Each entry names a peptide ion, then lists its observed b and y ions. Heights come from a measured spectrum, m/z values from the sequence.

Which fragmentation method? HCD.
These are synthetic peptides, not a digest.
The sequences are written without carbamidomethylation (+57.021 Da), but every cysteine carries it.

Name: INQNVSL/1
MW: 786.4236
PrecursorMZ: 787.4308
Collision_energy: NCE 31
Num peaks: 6
219.134 13 y2
228.134 45 b2
356.193 81 b3
470.236 100 b4
569.304 92 b5
656.336 9 b6

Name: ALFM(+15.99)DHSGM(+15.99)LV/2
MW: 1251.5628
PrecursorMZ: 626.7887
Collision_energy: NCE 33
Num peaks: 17
118.086 22 y1
185.128 64 b2
231.170 44 y2
332.197 15 b3
438.189 14 b8++
479.232 4 b4
511.707 22 b9++
522.259 12 y5
534.728 6 y9++
659.318 12 y6
731.318 10 b6
818.350 5 b7
875.372 43 b8
921.380 22 y8
1022.407 100 b9
1068.449 45 y9
1135.491 14 b10

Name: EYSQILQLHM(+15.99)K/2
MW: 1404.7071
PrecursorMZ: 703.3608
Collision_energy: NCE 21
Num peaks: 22
147.113 19 y1
293.113 17 b2
294.148 51 y2
380.145 8 b3
431.207 47 y3
508.204 23 b4
513.792 13 y8++
544.291 40 y4
557.308 96 y9++
621.288 45 b5
630.308 4 b10++
638.840 26 y10++
672.350 58 y5
734.372 21 b6
785.434 100 y6
862.430 17 b7
898.518 45 y7
975.515 15 b8
1026.576 11 y8
1112.573 28 b9
1113.609 42 y9
1259.609 9 b10

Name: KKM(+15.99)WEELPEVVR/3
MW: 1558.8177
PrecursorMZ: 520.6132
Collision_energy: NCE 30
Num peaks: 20
129.102 10 b2++
175.119 5 y1
274.187 2 y2
300.179 67 y5++
356.721 3 y6++
360.181 2 b5++
373.256 10 y3
424.702 8 b6++
481.244 21 b7++
502.298 16 y4
529.771 2 b8++
590.312 2 b4
594.292 2 b9++
599.351 100 y5
712.435 6 y6
716.369 4 y11++
719.354 2 b5
841.478 3 y7
848.397 8 b6
961.481 8 b7

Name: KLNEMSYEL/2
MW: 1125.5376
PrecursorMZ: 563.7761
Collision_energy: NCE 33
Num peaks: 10
132.102 100 y1
242.186 6 b2
261.145 6 y2
352.176 2 b6++
356.229 4 b3
485.272 13 b4
616.312 17 b5
703.344 44 b6
866.408 42 b7
995.450 27 b8

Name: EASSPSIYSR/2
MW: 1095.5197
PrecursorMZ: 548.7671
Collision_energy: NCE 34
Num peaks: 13
175.119 8 y1
201.087 13 b2
262.151 7 y2
288.119 2 b3
361.695 33 y6++
405.211 2 y7++
425.214 27 y3
538.298 16 y4
625.330 33 y5
722.383 100 y6
809.415 17 y7
896.447 36 y8
967.484 3 y9

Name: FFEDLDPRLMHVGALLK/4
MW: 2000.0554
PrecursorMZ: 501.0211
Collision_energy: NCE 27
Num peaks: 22
147.113 7 y1
260.197 2 y2
295.144 8 b2
300.708 1 y6++
412.253 100 y11+++
424.187 3 b3
488.290 9 y13+++
491.299 1 y9++
501.340 17 y5
526.633 3 y14+++
539.214 4 b4
569.647 14 y15+++
600.408 7 y6
617.876 27 y11++
618.670 10 y16+++
618.991 10 b16+++
731.932 2 y13++
737.467 1 y7
767.325 6 b6
789.445 10 y14++
814.898 1 b14++
853.967 3 y15++

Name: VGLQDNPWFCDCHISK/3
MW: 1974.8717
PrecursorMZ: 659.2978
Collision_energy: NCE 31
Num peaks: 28
147.113 11 y1
157.097 18 b2
234.145 34 y2
270.181 12 b3
322.663 2 y5++
347.229 13 y3
380.176 2 y6++
398.240 9 b4
460.192 8 y7++
484.288 13 y4
513.267 5 b5
533.726 10 y8++
626.766 10 y9++
627.310 20 b6
644.318 26 y5
675.292 80 y10++
724.362 11 b7
732.313 16 y11++
759.345 29 y6
789.827 16 y12++
853.856 8 y13++
919.376 86 y7
938.909 14 y15++
1066.444 100 y8
1252.524 19 y9
1332.568 2 b11
1349.577 35 y10
1463.620 2 y11

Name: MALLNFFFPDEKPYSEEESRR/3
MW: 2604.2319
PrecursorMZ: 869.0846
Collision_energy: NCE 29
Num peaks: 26
175.119 14 y1
203.085 57 b2
316.169 64 b3
418.252 3 y3
429.253 5 b4
543.296 5 b5
547.295 3 y4
576.768 9 y9++
640.815 12 y10++
676.337 4 y5
690.364 7 b6
705.336 44 y11++
762.850 4 y12++
811.376 88 y13++
837.433 6 b7
884.910 73 y14++
958.445 90 y15++
984.501 2 b8
1031.979 58 y16++
1089.000 100 y17++
1094.501 4 b18++
1138.017 4 b19++
1145.542 36 y18++
1152.528 8 y9
1202.084 8 y19++
1237.603 7 y20++

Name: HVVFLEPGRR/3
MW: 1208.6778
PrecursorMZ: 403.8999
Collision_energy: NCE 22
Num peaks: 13
175.119 4 y1
237.135 26 b2
243.151 53 y4++
336.203 3 b3
364.214 1 y6++
437.748 10 y7++
483.271 6 b4
485.294 11 y4
487.283 100 y8++
518.290 2 b9++
536.817 50 y9++
596.355 6 b5
725.398 8 b6

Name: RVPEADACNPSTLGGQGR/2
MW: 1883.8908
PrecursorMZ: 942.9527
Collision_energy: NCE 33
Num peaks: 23
175.119 9 y1
232.140 2 y2
256.177 19 b2
417.220 2 y4
474.242 4 y5
482.272 18 b4
553.309 6 b5
587.326 5 y6
668.336 100 b6
739.373 2 b7
815.368 13 y16++
872.458 24 y9
899.404 8 b8
986.501 9 y10
1013.447 24 b9
1146.532 3 y11
1217.569 76 y12
1298.579 3 b12
1332.596 2 y13
1403.633 12 y14
1411.663 6 b13
1629.729 12 y16
1728.797 2 y17

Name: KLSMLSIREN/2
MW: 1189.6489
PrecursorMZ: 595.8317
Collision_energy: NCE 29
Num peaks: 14
133.061 4 y1
242.186 20 b2
329.218 7 b3
418.204 4 y3
460.259 4 b4
465.284 2 b8++
529.805 7 b9++
531.289 7 y4
573.343 9 b5
618.321 33 y5
731.405 24 y6
862.445 16 y7
949.477 100 y8
1062.561 38 y9